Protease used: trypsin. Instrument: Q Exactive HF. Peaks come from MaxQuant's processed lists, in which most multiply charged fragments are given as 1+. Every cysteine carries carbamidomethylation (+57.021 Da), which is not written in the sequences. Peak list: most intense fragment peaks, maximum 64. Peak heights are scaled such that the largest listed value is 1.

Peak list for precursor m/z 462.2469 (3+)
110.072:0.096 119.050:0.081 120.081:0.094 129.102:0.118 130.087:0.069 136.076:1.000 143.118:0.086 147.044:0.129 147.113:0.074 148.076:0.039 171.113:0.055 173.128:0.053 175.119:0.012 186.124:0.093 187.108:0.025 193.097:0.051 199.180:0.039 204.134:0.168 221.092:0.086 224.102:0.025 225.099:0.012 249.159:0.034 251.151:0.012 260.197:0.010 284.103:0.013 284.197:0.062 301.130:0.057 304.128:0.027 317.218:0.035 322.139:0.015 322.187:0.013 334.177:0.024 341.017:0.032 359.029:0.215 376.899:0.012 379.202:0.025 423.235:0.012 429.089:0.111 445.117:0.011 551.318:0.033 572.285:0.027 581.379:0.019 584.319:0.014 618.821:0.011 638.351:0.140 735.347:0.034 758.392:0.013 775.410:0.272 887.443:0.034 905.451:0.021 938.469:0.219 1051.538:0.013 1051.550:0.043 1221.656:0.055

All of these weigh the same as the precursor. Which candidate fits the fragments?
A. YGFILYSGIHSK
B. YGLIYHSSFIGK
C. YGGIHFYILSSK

B

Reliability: secure, 99%
What each peak is:
- y1 +K, 147.113
- y2 +G, 204.134
- y3 +I, 317.218
- y5 +SF, 551.318
- y6 +S, 638.351
- y7 +H, 775.410
- y8 +Y, 938.469
- y9 +I, 1051.550
- y11 +GL, 1221.656
- b2 +YG, 221.092
- b3 +L, 334.177
- y1-H2O, 129.102
- y1-NH3, 130.087
- y2-H2O, 186.124
- y2-NH3, 187.108
- y7-H2O++, 379.202
- a2, 193.097
- int(GL-CO), 143.118
- int(GL), 171.113
- int(HS), 225.099
- int(GLI), 284.197
- int(YH), 301.130
- int(SSF-H2O), 304.128
- int(SSF), 322.139
- immonium H, 110.072
- immonium F, 120.081
- immonium Y, 136.076